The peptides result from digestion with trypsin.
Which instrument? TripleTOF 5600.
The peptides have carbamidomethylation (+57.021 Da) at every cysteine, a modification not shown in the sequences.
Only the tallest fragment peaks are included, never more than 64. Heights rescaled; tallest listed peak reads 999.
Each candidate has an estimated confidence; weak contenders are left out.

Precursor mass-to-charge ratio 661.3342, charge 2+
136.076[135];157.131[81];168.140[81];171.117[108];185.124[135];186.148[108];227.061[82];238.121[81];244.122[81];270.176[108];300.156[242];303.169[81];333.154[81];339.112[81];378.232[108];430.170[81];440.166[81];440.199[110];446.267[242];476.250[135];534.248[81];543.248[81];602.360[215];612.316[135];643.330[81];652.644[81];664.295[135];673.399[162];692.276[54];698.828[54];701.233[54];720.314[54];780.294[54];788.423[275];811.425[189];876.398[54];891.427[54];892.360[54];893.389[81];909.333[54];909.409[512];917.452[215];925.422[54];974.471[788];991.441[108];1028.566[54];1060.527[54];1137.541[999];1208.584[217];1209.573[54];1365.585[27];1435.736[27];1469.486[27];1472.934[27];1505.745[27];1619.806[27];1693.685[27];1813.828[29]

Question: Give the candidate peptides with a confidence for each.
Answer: LAYGEDAGVLADK
Confidence in the match: near certain

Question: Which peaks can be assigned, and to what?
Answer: 136.076: Y immonium, 157.131: a2, 300.156: internal-LAD, 446.267: y4, 534.248: b5, 602.360: y6, 673.399: y7, 720.314: b7, 788.423: y8, 876.398: b9, 917.452: y9, 974.471: y10, 1060.527: b11, 1137.541: y11, 1208.584: y12

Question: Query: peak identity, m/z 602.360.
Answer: The peak at m/z 602.360 comes from y6, that is, the last 6 residues (GVLADK), charge 1+.

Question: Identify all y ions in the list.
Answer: y4, y6, y7, y8, y9, y10, y11 and y12.

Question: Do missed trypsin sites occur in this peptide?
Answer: Count: 0.

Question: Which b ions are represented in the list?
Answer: b5, b7, b9 and b11.